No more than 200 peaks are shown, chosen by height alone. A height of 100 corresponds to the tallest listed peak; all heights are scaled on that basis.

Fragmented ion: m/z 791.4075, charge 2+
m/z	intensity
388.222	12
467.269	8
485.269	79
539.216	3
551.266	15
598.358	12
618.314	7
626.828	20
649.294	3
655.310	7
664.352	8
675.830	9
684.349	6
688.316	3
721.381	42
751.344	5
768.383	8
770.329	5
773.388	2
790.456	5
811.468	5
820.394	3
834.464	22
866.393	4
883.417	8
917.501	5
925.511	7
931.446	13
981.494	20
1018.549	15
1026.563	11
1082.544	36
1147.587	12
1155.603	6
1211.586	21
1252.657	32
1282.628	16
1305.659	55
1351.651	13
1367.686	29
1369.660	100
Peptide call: IVSAETM[Oxidation]IGLSESTK
Match confidence: 99%
Calculated mass: 1580.7967 Da; Share of listed intensity explained: 55%; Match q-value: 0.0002; Observed mass: 1580.800 Da; Order not fixed by the main ion series: I1-V2, S11-K15
Assigned peaks: y5 551.266, y6 664.352, y7 721.381, y8 834.464, y9 981.494, y10 1082.544, y11 1211.586, y12 1282.628, y13 1369.660, y9-CH4SO 917.501, y10-CH4SO 1018.549, y11-CH4SO 1147.587, y13-CH4SO 1305.659, y13-H2O 1351.651
Probably co-isolated: IVDPETNNVLPPGSK, charge 2, m/z 790.42; its peaks: y4 388.222, y6 598.358, y8 811.468, b8 883.417, y9 925.511, y10 1026.563, y11 1155.603, y12 1252.657, y13 1367.686

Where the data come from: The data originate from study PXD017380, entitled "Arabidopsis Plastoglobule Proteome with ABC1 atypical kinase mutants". The sample was prepared from Arabidopsis thaliana. Sample details: strain: Col-0; time: 2.5 weeks growth; medium: soil, 16 hour photoperiod. Proteolysis: trypsin. Mass spectrometer: Q Exactive.